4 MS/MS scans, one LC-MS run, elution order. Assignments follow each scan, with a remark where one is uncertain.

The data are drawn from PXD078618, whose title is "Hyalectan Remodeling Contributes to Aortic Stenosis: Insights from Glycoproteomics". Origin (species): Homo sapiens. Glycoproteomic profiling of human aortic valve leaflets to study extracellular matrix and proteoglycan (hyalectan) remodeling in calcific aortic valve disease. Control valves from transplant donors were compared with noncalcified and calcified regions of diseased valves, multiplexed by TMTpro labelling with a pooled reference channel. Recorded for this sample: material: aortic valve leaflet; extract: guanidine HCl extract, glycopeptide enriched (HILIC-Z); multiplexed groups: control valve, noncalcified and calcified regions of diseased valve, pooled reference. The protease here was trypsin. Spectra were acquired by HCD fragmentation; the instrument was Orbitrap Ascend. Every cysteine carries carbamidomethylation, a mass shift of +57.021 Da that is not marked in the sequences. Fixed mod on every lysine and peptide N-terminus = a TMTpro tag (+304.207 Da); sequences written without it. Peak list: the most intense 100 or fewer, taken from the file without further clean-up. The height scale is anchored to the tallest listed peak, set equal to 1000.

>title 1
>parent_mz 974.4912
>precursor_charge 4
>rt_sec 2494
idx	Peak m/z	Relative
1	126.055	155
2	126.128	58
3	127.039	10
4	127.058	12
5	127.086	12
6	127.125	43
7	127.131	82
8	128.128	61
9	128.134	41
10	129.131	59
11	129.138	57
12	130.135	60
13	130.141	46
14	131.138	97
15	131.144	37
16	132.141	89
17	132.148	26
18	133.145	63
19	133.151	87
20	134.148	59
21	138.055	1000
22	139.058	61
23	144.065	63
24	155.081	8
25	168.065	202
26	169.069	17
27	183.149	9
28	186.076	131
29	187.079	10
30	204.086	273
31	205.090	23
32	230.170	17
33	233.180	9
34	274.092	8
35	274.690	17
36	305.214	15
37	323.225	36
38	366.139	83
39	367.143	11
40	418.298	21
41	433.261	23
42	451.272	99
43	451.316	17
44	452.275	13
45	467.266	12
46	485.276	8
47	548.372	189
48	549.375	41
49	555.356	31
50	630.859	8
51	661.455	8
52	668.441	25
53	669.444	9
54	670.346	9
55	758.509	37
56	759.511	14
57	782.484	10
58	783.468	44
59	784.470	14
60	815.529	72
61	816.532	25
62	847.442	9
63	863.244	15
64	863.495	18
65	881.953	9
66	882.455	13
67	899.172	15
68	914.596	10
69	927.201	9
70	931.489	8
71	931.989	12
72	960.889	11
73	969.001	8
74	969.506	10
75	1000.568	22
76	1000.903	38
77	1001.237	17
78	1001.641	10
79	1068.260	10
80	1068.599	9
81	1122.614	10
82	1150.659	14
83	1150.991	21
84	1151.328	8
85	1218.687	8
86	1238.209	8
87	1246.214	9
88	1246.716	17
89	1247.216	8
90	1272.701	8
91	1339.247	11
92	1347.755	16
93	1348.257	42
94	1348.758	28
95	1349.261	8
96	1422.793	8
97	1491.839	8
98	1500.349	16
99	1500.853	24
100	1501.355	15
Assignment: no confident match

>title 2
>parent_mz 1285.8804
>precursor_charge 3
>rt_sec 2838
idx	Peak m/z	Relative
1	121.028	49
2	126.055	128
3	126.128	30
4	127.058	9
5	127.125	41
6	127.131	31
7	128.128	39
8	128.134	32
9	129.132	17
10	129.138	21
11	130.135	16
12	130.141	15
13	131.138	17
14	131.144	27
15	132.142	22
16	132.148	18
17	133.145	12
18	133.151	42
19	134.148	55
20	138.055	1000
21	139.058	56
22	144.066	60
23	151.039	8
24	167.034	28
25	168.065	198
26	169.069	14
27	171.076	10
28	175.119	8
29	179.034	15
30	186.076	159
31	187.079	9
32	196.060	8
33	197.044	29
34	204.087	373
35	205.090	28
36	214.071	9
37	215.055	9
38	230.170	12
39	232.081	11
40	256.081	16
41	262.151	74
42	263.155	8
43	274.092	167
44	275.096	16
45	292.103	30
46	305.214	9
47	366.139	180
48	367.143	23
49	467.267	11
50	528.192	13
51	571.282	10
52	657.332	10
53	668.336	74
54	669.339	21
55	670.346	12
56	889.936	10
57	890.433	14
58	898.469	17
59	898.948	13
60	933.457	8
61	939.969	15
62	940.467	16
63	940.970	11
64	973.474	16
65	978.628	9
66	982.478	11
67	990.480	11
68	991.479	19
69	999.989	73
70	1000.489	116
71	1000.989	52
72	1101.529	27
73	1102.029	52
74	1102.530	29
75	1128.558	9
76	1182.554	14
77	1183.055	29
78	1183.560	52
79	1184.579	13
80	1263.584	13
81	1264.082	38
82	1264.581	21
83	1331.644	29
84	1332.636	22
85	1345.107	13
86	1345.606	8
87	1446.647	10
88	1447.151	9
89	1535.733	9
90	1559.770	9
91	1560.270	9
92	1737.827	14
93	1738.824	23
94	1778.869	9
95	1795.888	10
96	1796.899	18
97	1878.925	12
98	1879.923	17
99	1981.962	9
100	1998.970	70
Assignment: FENQTGFPPPDSR carrying about 2060 Da of N-glycan of unsettled composition
Match confidence: strong, 90%
Labelled peaks:
  262.151 y2
  668.336 y6
  973.474 y9
  1101.529 y10
  138.055 HexNAc fragment oxonium
  144.066 HexNAc fragment oxonium
  168.065 HexNAc-2H2O oxonium
  186.076 HexNAc-H2O oxonium
  204.087 HexNAc oxonium
  274.092 NeuAc-H2O oxonium
  292.103 NeuAc oxonium
  366.139 HexHexNAc oxonium
  528.192 Hex2HexNAc oxonium
  999.989 Y1 2+
  1182.554 Y3 2+
  1263.584 Y4 2+
  1795.888 Y0
  1998.970 Y1
  305.214 cleaved tag
  126.128 reporter
  127.125 reporter
  127.131 reporter
  128.128 reporter
  128.134 reporter
  129.132 reporter
  129.138 reporter
  130.135 reporter
  130.141 reporter
  131.138 reporter
  131.144 reporter
  132.142 reporter
  132.148 reporter
  133.145 reporter
  133.151 reporter
  134.148 reporter
  139.058 HexNAc fragment oxonium isotope
  169.069 HexNAc-2H2O oxonium isotope
  187.079 HexNAc-H2O oxonium isotope
  205.090 HexNAc oxonium isotope
  263.155 y2 isotope
  275.096 NeuAc-H2O oxonium isotope
  367.143 HexHexNAc oxonium isotope
  669.339 y6 isotope
  670.346 y6 2nd isotope
  1000.489 Y1 2+ isotope
  1000.989 Y1 2+ 2nd isotope
  1102.530 y10 isotope
  1183.055 Y3 2+ isotope
  1183.560 Y3 2+ 2nd isotope
  1796.899 Y0 isotope

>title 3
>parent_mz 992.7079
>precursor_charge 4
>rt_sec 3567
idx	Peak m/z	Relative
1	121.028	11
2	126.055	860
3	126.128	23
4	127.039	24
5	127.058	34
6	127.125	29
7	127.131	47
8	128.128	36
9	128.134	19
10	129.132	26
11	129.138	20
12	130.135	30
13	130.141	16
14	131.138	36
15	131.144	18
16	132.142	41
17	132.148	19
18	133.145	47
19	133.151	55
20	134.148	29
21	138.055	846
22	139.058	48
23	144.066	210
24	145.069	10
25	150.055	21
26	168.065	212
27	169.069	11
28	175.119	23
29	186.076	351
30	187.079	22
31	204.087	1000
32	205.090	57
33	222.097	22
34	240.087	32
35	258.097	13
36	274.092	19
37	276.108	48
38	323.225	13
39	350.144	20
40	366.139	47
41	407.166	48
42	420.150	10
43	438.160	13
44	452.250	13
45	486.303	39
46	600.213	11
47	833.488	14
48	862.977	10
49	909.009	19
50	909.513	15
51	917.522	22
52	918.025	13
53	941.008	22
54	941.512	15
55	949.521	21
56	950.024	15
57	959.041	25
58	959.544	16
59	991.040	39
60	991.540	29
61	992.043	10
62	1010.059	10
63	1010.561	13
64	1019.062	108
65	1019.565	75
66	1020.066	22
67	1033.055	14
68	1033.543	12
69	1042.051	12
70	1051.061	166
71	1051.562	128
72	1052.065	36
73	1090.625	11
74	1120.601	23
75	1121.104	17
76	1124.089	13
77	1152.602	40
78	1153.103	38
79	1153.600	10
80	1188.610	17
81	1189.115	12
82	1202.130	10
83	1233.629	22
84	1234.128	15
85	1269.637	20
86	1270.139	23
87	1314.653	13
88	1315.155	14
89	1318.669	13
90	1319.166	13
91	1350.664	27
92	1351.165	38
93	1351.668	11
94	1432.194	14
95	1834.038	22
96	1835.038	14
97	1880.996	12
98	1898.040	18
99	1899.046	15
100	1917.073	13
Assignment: M(ox)IENGSLSFLPTLR with an N-glycan of about 2070 Da, composition not settled
Match confidence: strong, 90%
Labelled peaks:
  175.119 y1
  486.303 y4
  833.488 y7
  1090.625 y10
  452.250 b1
  138.055 HexNAc fragment oxonium
  144.066 HexNAc fragment oxonium
  168.065 HexNAc-2H2O oxonium
  186.076 HexNAc-H2O oxonium
  204.087 HexNAc oxonium
  366.139 HexHexNAc oxonium
  949.521 Y0 2+
  1051.061 Y1 2+
  1233.629 Y3 2+
  1314.653 Y4 2+
  1898.040 Y0
  126.128 reporter
  127.125 reporter
  127.131 reporter
  128.128 reporter
  128.134 reporter
  129.132 reporter
  129.138 reporter
  130.135 reporter
  130.141 reporter
  131.138 reporter
  131.144 reporter
  132.142 reporter
  132.148 reporter
  133.145 reporter
  133.151 reporter
  134.148 reporter
  139.058 HexNAc fragment oxonium isotope
  145.069 HexNAc fragment oxonium isotope
  169.069 HexNAc-2H2O oxonium isotope
  187.079 HexNAc-H2O oxonium isotope
  205.090 HexNAc oxonium isotope
  950.024 Y0 2+ isotope
  1051.562 Y1 2+ isotope
  1052.065 Y1 2+ 2nd isotope
  1234.128 Y3 2+ isotope
  1315.155 Y4 2+ isotope
  1899.046 Y0 isotope

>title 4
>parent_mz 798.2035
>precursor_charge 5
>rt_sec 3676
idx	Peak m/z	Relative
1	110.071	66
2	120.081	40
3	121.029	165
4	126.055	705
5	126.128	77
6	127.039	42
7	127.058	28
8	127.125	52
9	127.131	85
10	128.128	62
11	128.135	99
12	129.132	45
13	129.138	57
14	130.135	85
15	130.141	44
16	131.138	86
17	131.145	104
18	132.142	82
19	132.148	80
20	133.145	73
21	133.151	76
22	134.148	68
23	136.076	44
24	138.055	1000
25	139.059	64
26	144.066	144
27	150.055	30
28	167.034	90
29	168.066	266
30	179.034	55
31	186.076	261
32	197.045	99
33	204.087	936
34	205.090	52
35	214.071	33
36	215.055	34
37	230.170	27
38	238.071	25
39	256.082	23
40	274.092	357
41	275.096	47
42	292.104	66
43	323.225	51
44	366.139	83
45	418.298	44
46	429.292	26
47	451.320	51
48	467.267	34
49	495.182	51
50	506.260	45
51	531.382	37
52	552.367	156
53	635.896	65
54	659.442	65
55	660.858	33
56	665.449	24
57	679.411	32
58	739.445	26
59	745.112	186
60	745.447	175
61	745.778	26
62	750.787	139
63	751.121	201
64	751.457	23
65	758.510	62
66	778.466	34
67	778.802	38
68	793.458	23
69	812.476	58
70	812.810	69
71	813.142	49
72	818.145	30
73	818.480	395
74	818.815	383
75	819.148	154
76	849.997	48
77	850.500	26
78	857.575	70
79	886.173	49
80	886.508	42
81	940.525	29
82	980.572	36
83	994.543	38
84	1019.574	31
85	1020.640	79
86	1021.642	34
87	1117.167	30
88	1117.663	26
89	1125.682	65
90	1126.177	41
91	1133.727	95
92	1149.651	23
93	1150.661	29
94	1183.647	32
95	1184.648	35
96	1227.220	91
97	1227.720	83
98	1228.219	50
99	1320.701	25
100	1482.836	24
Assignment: LLQVVYLHSNNITK with an N-glycan of about 1737 Da, composition not settled
Match confidence: strong, 90%
Labelled peaks:
  451.320 y1
  552.367 y2
  665.449 y3
  980.572 y6
  418.298 b1
  531.382 b2
  659.442 b3
  758.510 b4
  857.575 b5
  1020.640 b6
  1133.727 b7
  635.896 b8 2+
  679.411 b9 2+
  793.458 b11 2+
  849.997 b12 2+
  138.055 HexNAc fragment oxonium
  144.066 HexNAc fragment oxonium
  168.066 HexNAc-2H2O oxonium
  186.076 HexNAc-H2O oxonium
  204.087 HexNAc oxonium
  366.139 HexHexNAc oxonium
  750.787 Y0 3+
  818.480 Y1 3+
  886.173 Y2 3+
  1125.682 Y0 2+
  1227.220 Y1 2+
  110.071 immonium H
  136.076 immonium Y
  126.128 reporter
  127.125 reporter
  127.131 reporter
  128.128 reporter
  128.135 reporter
  129.132 reporter
  129.138 reporter
  130.135 reporter
  130.141 reporter
  131.138 reporter
  131.145 reporter
  132.142 reporter
  132.148 reporter
  133.145 reporter
  133.151 reporter
  134.148 reporter
  139.059 HexNAc fragment oxonium isotope
  205.090 HexNAc oxonium isotope
  751.121 Y0 3+ isotope
  751.457 Y0 3+ 2nd isotope
  818.815 Y1 3+ isotope
  819.148 Y1 3+ 2nd isotope
  850.500 b12 2+ isotope
  886.508 Y2 3+ isotope
  1021.642 b6 isotope
  1126.177 Y0 2+ isotope
  1227.720 Y1 2+ isotope
  1228.219 Y1 2+ 2nd isotope